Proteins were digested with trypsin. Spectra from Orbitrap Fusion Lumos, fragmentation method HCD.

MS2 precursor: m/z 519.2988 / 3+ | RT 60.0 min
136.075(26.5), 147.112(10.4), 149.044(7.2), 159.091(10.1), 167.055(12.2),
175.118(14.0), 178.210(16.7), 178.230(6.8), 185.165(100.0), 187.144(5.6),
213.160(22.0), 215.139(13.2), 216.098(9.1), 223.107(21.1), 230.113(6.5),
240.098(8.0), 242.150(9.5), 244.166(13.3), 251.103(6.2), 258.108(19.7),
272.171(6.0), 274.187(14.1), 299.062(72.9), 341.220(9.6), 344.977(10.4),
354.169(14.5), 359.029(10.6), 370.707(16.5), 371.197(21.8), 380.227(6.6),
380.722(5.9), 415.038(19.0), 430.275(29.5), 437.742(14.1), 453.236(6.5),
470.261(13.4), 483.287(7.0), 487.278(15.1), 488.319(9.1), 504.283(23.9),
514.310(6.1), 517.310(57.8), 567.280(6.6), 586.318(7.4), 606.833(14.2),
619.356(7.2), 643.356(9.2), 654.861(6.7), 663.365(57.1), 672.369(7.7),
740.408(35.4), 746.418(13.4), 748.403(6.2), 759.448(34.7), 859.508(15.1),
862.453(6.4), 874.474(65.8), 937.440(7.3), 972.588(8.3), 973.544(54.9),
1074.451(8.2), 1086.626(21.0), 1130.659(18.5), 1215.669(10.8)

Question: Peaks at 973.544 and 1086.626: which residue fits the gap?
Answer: Subtraction gives 113.082, which matches the residue mass of leucine or isoleucine (L/I) (113.084).

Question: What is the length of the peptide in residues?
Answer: 13 amino acid residues.

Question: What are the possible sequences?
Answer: VIQEIVDK[+114.0429]SGVVR [99%]

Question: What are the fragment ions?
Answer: {"175.118": "y1", "185.165": "a2", "213.160": "b2", "230.113": "internal QE-CO", "240.098": "internal QE-H2O", "242.150": "internal IQ", "258.108": "internal QE", "274.187": "y2", "341.220": "b3", "380.227": "y6(2+)", "430.275": "y4", "437.742": "y7(2+)", "453.236": "b4-NH3", "470.261": "b4", "487.278": "y8(2+)", "517.310": "y5", "663.365": "y11-H2O(2+)", "672.369": "y11(2+)", "759.448": "y6", "874.474": "y7", "973.544": "y8", "1086.626": "y9", "1215.669": "y10"}

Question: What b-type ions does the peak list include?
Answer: b2, b3 and b4.